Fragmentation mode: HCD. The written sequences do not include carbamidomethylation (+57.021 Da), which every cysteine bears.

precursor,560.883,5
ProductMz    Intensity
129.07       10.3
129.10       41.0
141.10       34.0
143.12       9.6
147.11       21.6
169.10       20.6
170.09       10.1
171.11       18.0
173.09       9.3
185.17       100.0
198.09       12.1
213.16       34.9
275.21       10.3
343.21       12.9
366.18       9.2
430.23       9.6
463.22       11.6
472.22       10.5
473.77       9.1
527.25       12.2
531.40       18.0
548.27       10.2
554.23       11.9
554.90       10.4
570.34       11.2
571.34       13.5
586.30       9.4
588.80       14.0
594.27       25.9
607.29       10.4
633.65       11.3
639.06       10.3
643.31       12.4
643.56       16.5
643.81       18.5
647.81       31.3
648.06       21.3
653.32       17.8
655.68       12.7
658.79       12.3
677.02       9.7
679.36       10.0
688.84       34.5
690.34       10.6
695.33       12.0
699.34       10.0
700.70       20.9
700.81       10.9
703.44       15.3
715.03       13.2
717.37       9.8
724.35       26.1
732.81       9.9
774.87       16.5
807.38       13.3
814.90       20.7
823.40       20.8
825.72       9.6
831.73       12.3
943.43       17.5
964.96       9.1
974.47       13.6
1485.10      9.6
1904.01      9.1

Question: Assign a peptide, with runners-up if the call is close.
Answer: VIPASEEKAETPTAAEDDNEGDKKKK
Est. probability: 99%

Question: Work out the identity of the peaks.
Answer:
- 185.17: a2
- 129.10: y1-H2O
- 213.16: b2
- 688.84: y12++
- 724.35: y13++
- 147.11: y1
- 823.40: y15++
- 531.40: y4
- 653.32: y11++
- 774.87: y14++
- 703.44: y6
- 588.80: y10++
- 807.38: y22+++
- 275.21: y2
- 430.23: internal KAET
- 473.77: y8++
- 964.96: y18-H2O++

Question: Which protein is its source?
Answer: Eukaryotic translation initiation factor 5B (EIF5B, O60841), residues 291 to 316.

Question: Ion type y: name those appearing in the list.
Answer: y1, y2, y4, y6, y8, y10, y11, y12, y13, y14, y15 and y22.

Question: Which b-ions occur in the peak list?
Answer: b2.